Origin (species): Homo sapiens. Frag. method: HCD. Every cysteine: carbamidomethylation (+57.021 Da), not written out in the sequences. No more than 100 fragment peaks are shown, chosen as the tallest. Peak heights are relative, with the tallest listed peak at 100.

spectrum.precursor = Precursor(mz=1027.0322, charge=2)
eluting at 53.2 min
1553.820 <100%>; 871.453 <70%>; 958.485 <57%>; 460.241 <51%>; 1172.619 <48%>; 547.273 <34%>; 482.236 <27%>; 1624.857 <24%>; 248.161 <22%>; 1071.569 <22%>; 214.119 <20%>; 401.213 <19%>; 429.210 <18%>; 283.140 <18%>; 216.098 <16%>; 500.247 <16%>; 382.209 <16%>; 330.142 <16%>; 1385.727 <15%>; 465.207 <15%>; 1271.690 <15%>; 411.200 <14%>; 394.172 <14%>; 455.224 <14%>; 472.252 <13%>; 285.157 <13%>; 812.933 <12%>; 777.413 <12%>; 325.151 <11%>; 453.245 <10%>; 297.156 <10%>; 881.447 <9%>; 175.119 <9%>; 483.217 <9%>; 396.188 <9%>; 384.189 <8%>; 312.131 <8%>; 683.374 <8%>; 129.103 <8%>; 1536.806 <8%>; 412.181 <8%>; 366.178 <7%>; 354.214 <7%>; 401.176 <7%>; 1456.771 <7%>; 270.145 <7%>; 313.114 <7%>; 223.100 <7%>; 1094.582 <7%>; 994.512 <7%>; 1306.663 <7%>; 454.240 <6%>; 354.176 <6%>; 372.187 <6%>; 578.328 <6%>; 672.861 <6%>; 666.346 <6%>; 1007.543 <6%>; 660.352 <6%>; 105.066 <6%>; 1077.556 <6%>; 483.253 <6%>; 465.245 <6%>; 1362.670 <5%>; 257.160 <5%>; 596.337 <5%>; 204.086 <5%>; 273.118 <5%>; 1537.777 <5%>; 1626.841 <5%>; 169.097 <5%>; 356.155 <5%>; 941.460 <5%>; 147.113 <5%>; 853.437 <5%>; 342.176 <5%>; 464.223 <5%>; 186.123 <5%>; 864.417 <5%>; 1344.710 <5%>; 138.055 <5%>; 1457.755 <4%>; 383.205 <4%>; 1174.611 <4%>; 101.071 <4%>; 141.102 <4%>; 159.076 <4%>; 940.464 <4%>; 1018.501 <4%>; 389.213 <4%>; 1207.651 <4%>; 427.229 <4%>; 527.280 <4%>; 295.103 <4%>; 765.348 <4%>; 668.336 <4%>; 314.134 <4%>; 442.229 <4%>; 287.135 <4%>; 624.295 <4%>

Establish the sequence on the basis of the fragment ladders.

The 2+ precursor ion, m/z 1027.0322, has neutral mass 2052.050 Da.

The y ladder begins at 19.018 (water plus a proton) and is read from the C-terminus:
y1 147.113: +128.095 = K
y2 248.161: +101.048 = T
y4 460.241: +212.080 = a gap (could be D + P, in either order)
y5 547.273: +87.032 = S
y6 660.352: +113.079 = L/I
y8 871.453: +211.101 = a gap (could be N + P, in either order)
y9 958.485: +87.032 = S
y10 1071.569: +113.084 = L/I
y11 1172.619: +101.050 = T
y12 1271.690: +99.071 = V
y13 1385.727: +114.037 = N
y14 1456.771: +71.044 = A
y15 1553.820: +97.049 = P
y16 1624.857: +71.037 = A
End of the y ladder to MH+: 428.20 = a gap (residues unknown)

The b series goes from the N-terminus, and its starting value is a proton (1.007):
b2 216.098: +215.091 = a gap (could be N + T, or Q + S, in either order)
b3 273.118: +57.020 = G
b4 330.142: +57.024 = G
b5 429.210: +99.068 = V
b6 500.247: +71.037 = A
b8 668.336: +168.089 = a gap (could be A + P, in either order)
b10 881.447: +213.111 = a gap (could be G + R, or N + V, in either order)

What the steps support is {215.091}GGVAPANVTLS{211.101}LS{212.080}TK; they leave the rest open. Any L could be I.

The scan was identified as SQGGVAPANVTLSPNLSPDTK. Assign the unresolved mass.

215.091: SQ, 215.091 by calculation
211.101: PN, 211.096 by calculation
212.080: PD, 212.080 by calculation
Peptide mass: 2052.049 Da (calculated).

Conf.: secure
Peaks accounted for: y_15+ at 1553.820 | y_8+ at 871.453 | y_9+ at 958.485 | y_4+ at 460.241 | y_11+ at 1172.619 | y_5+ at 547.273 | b_6-H2O+ at 482.236 | y_16+ at 1624.857 | y_2+ at 248.161 | y_10+ at 1071.569 | internal NV at 214.119 | a_5+ at 401.213 | b_5+ at 429.210 | internal PAN at 283.140 | b_2+ at 216.098 | b_6+ at 500.247 | internal PANV at 382.209 | b_4+ at 330.142 | y_13+ at 1385.727 | y_12+ at 1271.690 | b_5-H2O+ at 411.200 | a_6+ at 472.252 | internal ANV at 285.157 | y_16++ at 812.933 | y_15++ at 777.413 | b_10+ at 881.447 | b_6-NH3+ at 483.217 | b_4-H2O+ at 312.131 | y_1-H2O+ at 129.103 | y_15-NH3+ at 1536.806 | b_5-NH3+ at 412.181 | y_14+ at 1456.771 | b_4-NH3+ at 313.114 | internal APAN at 354.176 | y_6+ at 660.352 | internal PANVT at 483.253 | internal PANVTL at 596.337 | b_3+ at 273.118 | internal AP at 169.097 | y_9-NH3+ at 941.460 | y_1+ at 147.113 | y_8-H2O+ at 853.437 | internal QGGV at 342.176 | internal NV-CO at 186.123 | b_10-NH3+ at 864.417 | imm(Q) at 101.071 | internal AP-CO at 141.102 | y_10-H2O++ at 527.280 | b_9-NH3+ at 765.348 | b_8+ at 668.336 | internal PDT at 314.134 | y_4-H2O+ at 442.229 | internal PNLSPD at 624.295